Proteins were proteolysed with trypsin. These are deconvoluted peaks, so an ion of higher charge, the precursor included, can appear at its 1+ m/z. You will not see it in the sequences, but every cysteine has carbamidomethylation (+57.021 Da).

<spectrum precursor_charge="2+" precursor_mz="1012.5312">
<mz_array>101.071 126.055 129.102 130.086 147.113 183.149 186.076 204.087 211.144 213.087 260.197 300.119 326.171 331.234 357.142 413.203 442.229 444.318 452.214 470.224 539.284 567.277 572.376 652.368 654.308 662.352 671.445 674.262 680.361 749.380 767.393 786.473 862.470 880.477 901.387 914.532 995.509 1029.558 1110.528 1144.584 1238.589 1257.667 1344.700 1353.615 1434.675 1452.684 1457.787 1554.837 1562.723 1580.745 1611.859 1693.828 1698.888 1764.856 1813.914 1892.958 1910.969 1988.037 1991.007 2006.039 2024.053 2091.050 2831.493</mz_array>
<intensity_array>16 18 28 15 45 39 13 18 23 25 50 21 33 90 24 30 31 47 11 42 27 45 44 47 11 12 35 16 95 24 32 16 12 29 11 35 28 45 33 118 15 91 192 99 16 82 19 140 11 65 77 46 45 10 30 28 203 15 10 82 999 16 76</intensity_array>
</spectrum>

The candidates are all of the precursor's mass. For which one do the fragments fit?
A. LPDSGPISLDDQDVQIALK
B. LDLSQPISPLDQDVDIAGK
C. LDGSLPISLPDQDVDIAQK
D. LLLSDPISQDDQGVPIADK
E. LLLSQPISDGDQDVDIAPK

Choose A, LPDSGPISLDDQDVQIALK. Matched b and y ions by option: 34 for A, 2 for B, 2 for C, 2 for D and 2 for E.

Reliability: 0.99
Matched peaks:
m/z 2024.05: p+
m/z 1910.97: y18+
m/z 1344.70: y12+
m/z 1554.84: y14+
m/z 1144.58: y10+
m/z 1353.62: b13+
m/z 680.36: b7+
m/z 1257.67: y11+
m/z 331.23: y3+
m/z 1452.68: b14+
m/z 1611.86: y15+
m/z 1580.75: b15+
m/z 260.20: y2+
m/z 652.37: a7+
m/z 444.32: y4+
m/z 1693.83: b16+
m/z 1029.56: y9+
m/z 147.11: y1+
m/z 567.28: b6+
m/z 1698.89: y16+
m/z 572.38: y5+
m/z 470.22: b5+
m/z 183.15: a2+
m/z 914.53: y8+
m/z 671.45: y6+
m/z 1110.53: b11+
m/z 326.17: b3+
m/z 767.39: b8+
m/z 442.23: a5+
m/z 413.20: b4+
m/z 1813.91: y17+
m/z 880.48: b9+
m/z 995.51: b10+
m/z 1892.96: y18-H2O+
m/z 129.10: y1-H2O+
m/z 539.28: a6+
m/z 213.09: internal PD
m/z 749.38: b8-H2O+
m/z 357.14: internal PDSG
m/z 211.14: b2+
m/z 300.12: internal PDS
m/z 1457.79: y13+
m/z 786.47: y7+
m/z 101.07: immonium Q
m/z 1434.68: b14-H2O+
m/z 1238.59: b12+
m/z 130.09: y1-NH3+
m/z 862.47: b9-H2O+
m/z 662.35: b7-H2O+
m/z 1562.72: b15-H2O+
m/z 452.21: b5-H2O+
m/z 1764.86: b17+